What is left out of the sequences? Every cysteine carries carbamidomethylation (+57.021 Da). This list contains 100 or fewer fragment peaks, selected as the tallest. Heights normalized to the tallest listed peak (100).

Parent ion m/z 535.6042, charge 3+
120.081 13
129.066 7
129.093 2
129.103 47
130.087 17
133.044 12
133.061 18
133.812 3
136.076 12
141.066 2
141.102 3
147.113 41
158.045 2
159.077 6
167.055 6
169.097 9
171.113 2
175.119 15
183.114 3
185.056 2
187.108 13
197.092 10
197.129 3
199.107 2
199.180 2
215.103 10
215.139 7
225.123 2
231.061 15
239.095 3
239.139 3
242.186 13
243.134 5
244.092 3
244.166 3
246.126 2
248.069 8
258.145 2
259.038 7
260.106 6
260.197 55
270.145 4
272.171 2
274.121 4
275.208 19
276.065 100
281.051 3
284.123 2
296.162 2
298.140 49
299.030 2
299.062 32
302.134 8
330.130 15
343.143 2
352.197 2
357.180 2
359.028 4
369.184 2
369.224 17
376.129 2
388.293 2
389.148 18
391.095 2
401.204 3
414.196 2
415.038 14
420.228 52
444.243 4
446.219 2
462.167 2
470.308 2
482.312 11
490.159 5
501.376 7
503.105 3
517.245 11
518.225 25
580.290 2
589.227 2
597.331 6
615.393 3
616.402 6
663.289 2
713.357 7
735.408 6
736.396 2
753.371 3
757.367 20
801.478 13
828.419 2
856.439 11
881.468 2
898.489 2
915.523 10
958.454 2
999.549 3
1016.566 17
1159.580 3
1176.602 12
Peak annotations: 147.113 -> y1 +K, 275.208 -> y2 +K, 388.293 -> y3 +I, 501.376 -> y4 +L, 616.402 -> y5 +D, 801.478 -> y7 +GQ, 915.523 -> y8 +N, 1016.566 -> y9 +T, 1176.602 -> y10 +C, 753.371 -> y13^2 +N[Deamidated]DV, 215.103 -> b2 +VN[Deamidated], 330.130 -> b3 +D, 589.227 -> b5 +VC, 129.103 -> y1-18, 130.087 -> y1-17, 999.549 -> y9-17, 1159.580 -> y10-17, 580.290 -> y10-17^2, 197.092 -> b2-18, 187.108 -> a2, 302.134 -> a3, 376.129 -> int CTN, 414.196 -> int GQDL, 490.159 -> int N[Deamidated]DVC, 133.044 -> Imm-C(cam)
Match: VN[Deamidated]DVCTNGQDLIKK - high, 98%
Theoretical neutral mass: 1603.7876 Da
Error: +2.0 ppm
Share of listed intensity explained: 29%
Source protein: Spectrin alpha chain, non-erythrocytic 1 (Sptan1, P16546)
Position in protein: 1926-1939
Species: Mus musculus
Precursor neutral mass: 1603.791 Da
Stretches of unproven order: G8-Q9

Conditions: Organism of origin: Mus musculus. Digestion: trypsin. Instrument: Q Exactive Plus; fragmentation: HCD.